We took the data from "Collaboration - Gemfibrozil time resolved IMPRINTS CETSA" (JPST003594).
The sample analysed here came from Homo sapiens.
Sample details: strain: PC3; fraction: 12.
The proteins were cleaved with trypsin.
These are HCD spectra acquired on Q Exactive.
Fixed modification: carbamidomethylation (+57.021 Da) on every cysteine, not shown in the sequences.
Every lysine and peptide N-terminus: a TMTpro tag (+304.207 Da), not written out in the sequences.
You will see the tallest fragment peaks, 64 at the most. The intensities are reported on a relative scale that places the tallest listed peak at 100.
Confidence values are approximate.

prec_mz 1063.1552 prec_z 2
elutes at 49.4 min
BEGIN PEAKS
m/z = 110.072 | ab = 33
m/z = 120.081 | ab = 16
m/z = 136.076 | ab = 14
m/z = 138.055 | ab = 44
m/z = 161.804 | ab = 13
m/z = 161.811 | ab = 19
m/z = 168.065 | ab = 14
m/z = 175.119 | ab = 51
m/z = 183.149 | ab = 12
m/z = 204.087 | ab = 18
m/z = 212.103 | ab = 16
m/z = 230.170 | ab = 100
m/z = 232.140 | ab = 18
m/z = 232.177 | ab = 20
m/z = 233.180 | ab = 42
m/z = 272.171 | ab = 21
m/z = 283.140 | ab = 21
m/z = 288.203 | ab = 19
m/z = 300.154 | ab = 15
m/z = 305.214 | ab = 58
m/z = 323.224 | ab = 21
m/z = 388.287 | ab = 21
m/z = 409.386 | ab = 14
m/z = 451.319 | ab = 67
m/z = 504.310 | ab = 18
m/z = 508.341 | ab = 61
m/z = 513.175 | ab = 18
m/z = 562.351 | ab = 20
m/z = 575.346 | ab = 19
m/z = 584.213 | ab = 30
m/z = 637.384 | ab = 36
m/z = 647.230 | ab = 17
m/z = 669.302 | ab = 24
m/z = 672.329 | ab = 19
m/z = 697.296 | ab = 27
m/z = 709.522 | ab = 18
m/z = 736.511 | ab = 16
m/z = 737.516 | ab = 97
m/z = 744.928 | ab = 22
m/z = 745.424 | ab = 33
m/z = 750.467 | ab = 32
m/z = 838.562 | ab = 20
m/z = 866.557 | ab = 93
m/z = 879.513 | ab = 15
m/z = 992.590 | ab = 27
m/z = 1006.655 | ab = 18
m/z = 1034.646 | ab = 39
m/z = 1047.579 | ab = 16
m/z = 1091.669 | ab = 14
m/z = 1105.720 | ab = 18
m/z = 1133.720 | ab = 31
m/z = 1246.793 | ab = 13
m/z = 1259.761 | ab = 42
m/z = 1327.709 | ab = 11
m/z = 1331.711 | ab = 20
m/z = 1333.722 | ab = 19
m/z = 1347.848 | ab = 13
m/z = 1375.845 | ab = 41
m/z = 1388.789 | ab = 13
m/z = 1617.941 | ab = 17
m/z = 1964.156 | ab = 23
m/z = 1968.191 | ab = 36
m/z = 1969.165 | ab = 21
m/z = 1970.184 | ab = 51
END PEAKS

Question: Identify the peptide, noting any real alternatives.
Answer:
- KEPAVLELEGK (prob. 0.99)

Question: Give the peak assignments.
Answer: 300.154 int(LEG), 305.214 intact tag, 451.319 y1, 508.341 y2, 637.384 y3, 709.522 a1, 737.516 b1, 750.467 y4, 838.562 a2, 866.557 b2, 879.513 y5, 992.590 y6, 1006.655 a4, 1034.646 b4, 1091.669 y7, 1105.720 a5, 1133.720 b5, 1246.793 b6, 1259.761 y9, 1347.848 a7, 1375.845 b7, 1388.789 y10

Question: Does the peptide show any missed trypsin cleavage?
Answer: The sequence shows 1: after K1.

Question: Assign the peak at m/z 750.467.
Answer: The ion at m/z 750.467 is y4, corresponding to the last 4 residues (LEGK), charge 1+.

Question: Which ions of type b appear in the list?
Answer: b1, b2, b4, b5, b6 and b7.